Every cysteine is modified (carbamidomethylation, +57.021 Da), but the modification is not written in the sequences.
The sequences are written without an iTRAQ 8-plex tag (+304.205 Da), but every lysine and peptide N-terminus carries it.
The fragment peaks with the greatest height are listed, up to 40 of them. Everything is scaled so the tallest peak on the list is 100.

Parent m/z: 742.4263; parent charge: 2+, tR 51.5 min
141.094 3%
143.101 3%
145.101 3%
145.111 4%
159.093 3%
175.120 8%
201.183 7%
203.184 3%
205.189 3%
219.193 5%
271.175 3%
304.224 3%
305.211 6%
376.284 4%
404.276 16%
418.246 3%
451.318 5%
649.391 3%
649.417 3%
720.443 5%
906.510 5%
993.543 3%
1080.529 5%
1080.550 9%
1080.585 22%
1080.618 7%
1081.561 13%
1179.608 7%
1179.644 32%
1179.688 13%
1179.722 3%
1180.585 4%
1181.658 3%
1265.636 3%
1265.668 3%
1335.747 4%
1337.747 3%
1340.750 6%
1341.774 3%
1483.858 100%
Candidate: VSSWATLFLR, probability 0.99
Chemical formula: C63[13C]7H110N17[15N]O17 | Share of listed intensity explained: 24% | Cleavages seen: 6 of 9 | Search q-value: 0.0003 | Observed mass: 1482.838 Da | Stretches of unproven order: T6-L9
Fragment matches: y9+ = 1080.585, b1+ = 404.276, y1+ = 175.120, intact tag = 305.211, y6+ = 720.443, y7+ = 906.510, a1+ = 376.284, y3-NH3+ = 418.246, y8+ = 993.543, y2-NH3+ = 271.175, imm(W) = 159.093, y5+ = 649.391

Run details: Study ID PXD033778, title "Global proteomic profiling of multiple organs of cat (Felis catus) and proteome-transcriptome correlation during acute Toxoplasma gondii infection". Sample from Felis catus. Conditions of this sample: time: 7 days post-infection. The proteins had been digested by trypsin. Spectra from TripleTOF 5600.